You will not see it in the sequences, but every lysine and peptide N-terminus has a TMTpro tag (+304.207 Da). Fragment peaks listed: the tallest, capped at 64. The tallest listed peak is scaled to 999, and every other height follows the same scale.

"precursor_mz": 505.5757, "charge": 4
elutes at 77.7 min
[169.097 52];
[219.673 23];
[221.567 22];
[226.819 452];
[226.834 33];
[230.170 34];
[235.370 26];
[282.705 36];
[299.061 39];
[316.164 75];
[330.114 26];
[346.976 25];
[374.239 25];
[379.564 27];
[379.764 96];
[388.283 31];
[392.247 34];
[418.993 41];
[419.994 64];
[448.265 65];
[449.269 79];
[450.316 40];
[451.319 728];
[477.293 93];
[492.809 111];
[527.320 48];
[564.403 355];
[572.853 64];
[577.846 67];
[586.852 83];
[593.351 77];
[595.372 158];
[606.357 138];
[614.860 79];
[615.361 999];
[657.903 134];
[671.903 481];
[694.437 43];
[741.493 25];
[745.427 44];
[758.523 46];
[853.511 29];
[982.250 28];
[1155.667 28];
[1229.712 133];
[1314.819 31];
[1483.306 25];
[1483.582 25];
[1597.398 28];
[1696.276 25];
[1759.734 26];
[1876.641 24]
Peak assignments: y1+ +K = 451.319; y2+ +I = 564.403; y2++ = 282.705; b4+ = 758.523; b4++ = 379.764; b6++ +PE = 492.809; b8++ +ST = 586.852; b9+ +G = 1229.712; b9++ = 615.361; b10++ +L = 671.903; b4-NH3+ = 741.493; b7-H2O++ = 527.320; b8-NH3+ = 1155.667; b8-H2O++ = 577.846; b9-H2O++ = 606.357
Call: RLAIPESTGLLIK (prob. 99%)
Mods: only the fixed ones | Molecular formula: C80[13C]14H165N19[15N]4O24 | Precursor error: -0.6 ppm | Bonds covered: 7 of 12 | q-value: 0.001 | Protein's organism: Bdellovibrio bacteriovorus | Order not shown by the fragments: R1-I4, P5-E6, S7-T8

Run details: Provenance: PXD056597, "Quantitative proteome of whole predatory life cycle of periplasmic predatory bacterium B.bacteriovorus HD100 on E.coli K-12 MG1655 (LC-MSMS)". Species of origin: Bdellovibrio bacteriovorus HD100. Sample conditions: strain: HD100 and K-12 MG1655; material: cell pellet; genotype: wild type; medium: Ca/HEPES buffer. The peptides come from proteins digested with trypsin. The instrument was Orbitrap Fusion Lumos.